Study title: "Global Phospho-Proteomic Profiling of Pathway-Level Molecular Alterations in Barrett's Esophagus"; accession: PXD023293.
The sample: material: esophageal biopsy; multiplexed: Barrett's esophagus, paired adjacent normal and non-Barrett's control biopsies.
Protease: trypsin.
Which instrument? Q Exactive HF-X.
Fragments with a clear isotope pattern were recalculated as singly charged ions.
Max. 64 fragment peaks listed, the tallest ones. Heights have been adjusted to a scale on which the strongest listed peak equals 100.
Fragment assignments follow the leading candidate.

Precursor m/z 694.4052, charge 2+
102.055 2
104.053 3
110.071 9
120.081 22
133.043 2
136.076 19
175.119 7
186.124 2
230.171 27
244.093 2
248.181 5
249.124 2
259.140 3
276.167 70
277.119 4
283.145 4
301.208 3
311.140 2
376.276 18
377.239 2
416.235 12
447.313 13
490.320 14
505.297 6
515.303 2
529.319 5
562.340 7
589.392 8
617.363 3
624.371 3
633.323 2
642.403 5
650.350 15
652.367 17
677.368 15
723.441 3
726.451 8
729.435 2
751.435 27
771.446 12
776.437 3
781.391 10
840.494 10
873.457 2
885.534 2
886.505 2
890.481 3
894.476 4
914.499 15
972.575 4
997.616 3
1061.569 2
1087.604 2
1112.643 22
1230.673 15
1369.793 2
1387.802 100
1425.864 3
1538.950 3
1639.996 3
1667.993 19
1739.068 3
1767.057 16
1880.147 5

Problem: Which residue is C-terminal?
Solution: Arginine (R).

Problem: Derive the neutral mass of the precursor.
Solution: 1386.796 Da, the result of (m/z minus 1.00728) times 2.

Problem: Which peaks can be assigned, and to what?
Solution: {"175.119": "y1", "276.167": "y2", "617.363": "y5", "972.575": "y8", "1087.604": "y9", "301.208": "b1", "416.235": "b2", "529.319": "b3", "642.403": "b4", "771.446": "b5", "997.616": "b7", "1112.643": "b8", "259.140": "y2-NH3", "1387.802": "prec", "102.055": "Imm-E", "230.171": "whole tag"}

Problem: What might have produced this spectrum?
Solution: {"[+229.1629]-ADLLELIDTR": "98%"}

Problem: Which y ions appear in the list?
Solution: y1, y2, y5, y8 and y9.

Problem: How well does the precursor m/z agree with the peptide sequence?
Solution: With a calculated m/z of 694.4033, the error comes to +2.7 ppm.

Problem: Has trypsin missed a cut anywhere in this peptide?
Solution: No missed sites.

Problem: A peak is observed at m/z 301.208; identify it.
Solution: At m/z 301.208: b1, corresponding to the first residue (A), charge 1+.